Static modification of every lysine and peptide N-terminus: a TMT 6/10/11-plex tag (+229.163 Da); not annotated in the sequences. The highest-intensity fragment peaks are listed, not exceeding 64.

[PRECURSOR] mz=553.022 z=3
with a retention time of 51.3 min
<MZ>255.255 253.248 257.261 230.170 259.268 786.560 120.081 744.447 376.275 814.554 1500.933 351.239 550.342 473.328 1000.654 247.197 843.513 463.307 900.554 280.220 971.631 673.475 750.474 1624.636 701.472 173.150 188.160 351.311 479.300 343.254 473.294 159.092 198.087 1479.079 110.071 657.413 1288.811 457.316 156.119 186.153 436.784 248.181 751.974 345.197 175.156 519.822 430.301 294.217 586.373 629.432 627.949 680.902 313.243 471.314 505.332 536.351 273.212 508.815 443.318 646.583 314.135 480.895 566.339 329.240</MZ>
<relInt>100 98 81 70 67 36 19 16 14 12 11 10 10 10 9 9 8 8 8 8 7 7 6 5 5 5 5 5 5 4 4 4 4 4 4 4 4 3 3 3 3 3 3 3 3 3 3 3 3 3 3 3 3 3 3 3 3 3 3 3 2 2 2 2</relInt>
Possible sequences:
1. KNIVSALD[Dehydrated]K (confidence 90%)
PTMs: dehydration on D8 | Elemental formula: C67[13C]12H136N15[15N]3O19 | Theoretical neutral mass: 1656.0543 Da | Matched intensity: 27% | Source protein: p54 protein (p54, O49927) | Residues: 433-441 | Protein's organism: Pisum sativum | Neutral mass: 1656.044 Da
What each peak is: y1 at 376.28, y2 at 473.29, y3 at 586.37, y4 at 657.41, y5 at 744.45, y6 at 843.51, b1++ at 294.22, b2 at 701.47, b2++ at 351.24, b3 at 814.55, b4++ at 457.32, b5 at 1000.65, b6++ at 536.35, a2 at 673.48, a3 at 786.56, cleaved tag at 230.17

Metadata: The sample derives from Lathyrus oleraceus subsp. oleraceus. Conditions of this sample: material: seed protein isolate. Proteolysis: trypsin. Data were collected on Q Exactive.